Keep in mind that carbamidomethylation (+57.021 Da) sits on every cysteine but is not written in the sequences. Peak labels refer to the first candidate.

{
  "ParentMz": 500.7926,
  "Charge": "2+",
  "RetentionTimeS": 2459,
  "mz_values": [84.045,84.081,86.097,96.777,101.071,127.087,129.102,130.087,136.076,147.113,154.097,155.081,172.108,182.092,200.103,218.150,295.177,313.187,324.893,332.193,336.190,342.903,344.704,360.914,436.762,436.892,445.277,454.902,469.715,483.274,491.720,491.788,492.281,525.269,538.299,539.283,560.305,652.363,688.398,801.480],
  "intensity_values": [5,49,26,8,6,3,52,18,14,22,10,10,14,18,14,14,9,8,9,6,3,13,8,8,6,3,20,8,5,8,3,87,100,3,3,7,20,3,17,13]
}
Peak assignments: 84.045: Imm-Q-NH3, 84.081: Imm-K-NH3, 86.097: Imm-L/I, 101.071: a(1), 129.102: y(1)-H2O, 130.087: y(1)-NH3, 147.113: y(1), 172.108: a(2), 182.092: b(2)-H2O, 200.103: b(2), 218.150: y(2), 295.177: b(3)-H2O, 313.187: b(3), 332.193: y(3), 336.190: y(6)-NH3²⁺, 344.704: y(6)²⁺, 436.762: y(8)²⁺, 445.277: y(4), 491.788: p-H2O²⁺, 492.281: p-NH3²⁺, 538.299: b(5)-H2O, 539.283: b(5)-NH3, 560.305: y(5), 652.363: b(6)-NH3, 688.398: y(6), 801.480: y(7)
Best candidate: QAIKDINAK 0.99
Molecular formula: C43H77N13O14
Monoisotopic mass: 999.5713 Da
Error: -0.6 ppm
Explained intensity: 84%
Bonds covered: 8 of 8
From protein: Leucine-specific-binding protein (livK, P04816)
Residues the ladder does not order: none

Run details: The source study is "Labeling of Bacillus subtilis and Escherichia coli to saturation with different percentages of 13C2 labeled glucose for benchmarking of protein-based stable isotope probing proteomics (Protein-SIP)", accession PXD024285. Species listed for the study: Escherichia coli and Bacillus subtilis subsp. subtilis 6051-HGW. enzyme=trypsin. The mass spectrometer used was Q Exactive Plus, with HCD as the fragmentation method.